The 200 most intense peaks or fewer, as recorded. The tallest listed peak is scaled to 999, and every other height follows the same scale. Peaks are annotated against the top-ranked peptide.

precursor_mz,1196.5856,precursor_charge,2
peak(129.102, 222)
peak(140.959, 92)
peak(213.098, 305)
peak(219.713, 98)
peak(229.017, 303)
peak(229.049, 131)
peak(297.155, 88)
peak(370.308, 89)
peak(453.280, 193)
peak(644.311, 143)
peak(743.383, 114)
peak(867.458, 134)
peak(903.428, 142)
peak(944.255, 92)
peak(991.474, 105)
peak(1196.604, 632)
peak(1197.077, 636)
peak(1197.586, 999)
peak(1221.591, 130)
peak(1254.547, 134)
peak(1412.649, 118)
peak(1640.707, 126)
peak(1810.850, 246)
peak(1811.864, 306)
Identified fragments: 213.098 y(2)+, 297.155 b(3)-H2O+, 644.311 y(6)+, 743.383 y(7)+, 867.458 b(9)+, 903.428 y(8)+, 1254.547 y(11)+, 1412.649 y(13)+, 1640.707 y(15)+, 1810.850 y(17)+, 1811.864 y(17)+ isotope
Matches: {"[Acetyl]-SKGPAVGIDLGTTYSC[Carbamidomethyl]VGVFQHG": 0.85}
Modifications: acetylation on the N-terminus and carbamidomethylation on C16; Calculated mass: 2391.1529 Da; Precursor error: +1.6 ppm; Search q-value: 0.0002; Protein: Heat shock cognate 71 kDa protein (HSPA8, P11142); Observed mass: 2391.157 Da

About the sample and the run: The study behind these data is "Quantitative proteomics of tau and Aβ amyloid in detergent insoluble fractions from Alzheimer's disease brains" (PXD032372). Species of origin: Homo sapiens. Sample conditions: material: frontal cortex; clinical group: Alzheimer's disease. The enzyme used for digestion was Lys-N. The spectra come from Orbitrap Eclipse, and fragmentation was by HCD.